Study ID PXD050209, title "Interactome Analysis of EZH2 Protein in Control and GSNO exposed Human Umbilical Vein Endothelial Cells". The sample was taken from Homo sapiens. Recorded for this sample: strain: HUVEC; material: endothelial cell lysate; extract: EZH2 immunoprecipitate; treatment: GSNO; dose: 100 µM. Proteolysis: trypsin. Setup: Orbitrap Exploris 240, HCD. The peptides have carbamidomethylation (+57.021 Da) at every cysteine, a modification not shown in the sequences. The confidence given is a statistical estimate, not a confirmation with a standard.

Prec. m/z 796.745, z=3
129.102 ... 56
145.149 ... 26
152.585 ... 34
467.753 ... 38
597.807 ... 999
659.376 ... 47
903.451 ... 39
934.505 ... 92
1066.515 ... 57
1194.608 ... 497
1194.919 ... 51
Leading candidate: no peptide assigned